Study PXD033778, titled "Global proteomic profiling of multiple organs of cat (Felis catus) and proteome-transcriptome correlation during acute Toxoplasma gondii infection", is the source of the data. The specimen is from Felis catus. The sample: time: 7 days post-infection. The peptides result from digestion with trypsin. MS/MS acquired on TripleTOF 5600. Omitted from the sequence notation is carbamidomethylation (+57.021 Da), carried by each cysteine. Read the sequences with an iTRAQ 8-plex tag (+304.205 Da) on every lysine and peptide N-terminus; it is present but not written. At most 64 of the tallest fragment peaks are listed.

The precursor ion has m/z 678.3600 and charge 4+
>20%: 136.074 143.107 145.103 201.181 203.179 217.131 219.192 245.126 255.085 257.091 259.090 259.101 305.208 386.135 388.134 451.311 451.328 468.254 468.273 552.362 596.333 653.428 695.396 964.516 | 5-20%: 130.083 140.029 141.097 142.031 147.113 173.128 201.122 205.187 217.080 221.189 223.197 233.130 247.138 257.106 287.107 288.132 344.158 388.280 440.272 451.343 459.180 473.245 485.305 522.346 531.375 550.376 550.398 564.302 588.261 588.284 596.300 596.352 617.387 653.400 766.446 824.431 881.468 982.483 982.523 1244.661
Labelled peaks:
136.074 → immonium Y
305.208 → whole tag
440.272 → y5++
451.311 → y1
468.273 → b1
550.376 → y2
588.261 → int. PFVED
596.333 → b2
695.396 → b3
766.446 → y4
824.431 → b4
881.468 → b5
964.516 → b6-H2O
982.523 → b6
1244.661 → b8
Leading candidate: YQVEGTVYPFVEDISEVK 90%
Chemical formula: C111[13C]14H192N26[15N]2O38
Calculated mass: 2709.4363 Da
Mass error: -9.4 ppm
Bonds covered: 11 of 17
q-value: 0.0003
Organism: Felis catus
Residues the ladder does not order: V7-Y8, P9-D13, S15-E16